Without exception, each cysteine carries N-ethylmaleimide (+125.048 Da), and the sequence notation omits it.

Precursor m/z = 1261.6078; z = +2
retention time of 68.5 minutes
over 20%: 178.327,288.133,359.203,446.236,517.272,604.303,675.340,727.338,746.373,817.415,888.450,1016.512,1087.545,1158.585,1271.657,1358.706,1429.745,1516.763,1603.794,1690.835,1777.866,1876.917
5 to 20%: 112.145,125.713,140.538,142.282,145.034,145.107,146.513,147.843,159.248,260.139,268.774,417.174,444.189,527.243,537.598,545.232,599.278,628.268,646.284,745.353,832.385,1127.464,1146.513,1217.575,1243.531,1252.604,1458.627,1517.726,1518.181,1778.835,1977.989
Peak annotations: 260.139 -> a2, 288.133 -> b2, 359.203 -> y3, 417.174 -> b3, 444.189 -> internal WEQ, 446.236 -> y4, 517.272 -> y5, 545.232 -> b4, 604.303 -> y6, 628.268 -> b5-18, 646.284 -> b5, 675.340 -> y7, 727.338 -> b6-18, 745.353 -> b6, 746.373 -> y8, 817.415 -> y9, 832.385 -> b7, 888.450 -> y10, 1016.512 -> y11, 1087.545 -> y12, 1146.513 -> b11-18, 1158.585 -> y13, 1252.604 -> p-18^2, 1271.657 -> y14, 1358.706 -> y15, 1429.745 -> y16, 1516.763 -> y17, 1603.794 -> y18, 1690.835 -> y19, 1777.866 -> y20, 1876.917 -> y21, 1977.989 -> y22
Shortlist:
- TWEQTVSSSSASLAAQAAAASASPSR (0.99)
Formula: C104H168N32O41
Monoisotopic mass: 2521.2045 Da
Backbone bonds with an ion: 22 of 25
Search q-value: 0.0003
Neutral mass: 2521.201 Da

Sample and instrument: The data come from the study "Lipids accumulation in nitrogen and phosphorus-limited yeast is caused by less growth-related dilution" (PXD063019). Species in the dataset: Yarrowia lipolytica and Rhodotorula toruloides. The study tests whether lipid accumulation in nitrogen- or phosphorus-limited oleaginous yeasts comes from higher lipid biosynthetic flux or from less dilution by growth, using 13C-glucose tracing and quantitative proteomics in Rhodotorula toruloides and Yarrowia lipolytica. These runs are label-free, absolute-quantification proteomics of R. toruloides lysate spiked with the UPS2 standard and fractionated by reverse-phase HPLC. Conditions of this sample: strain: IFO0880; material: cells; method: label-free data-dependent acquisition, Orbitrap Fusion Lumos. Digestion protease: trypsin. Fragmentation used: HCD.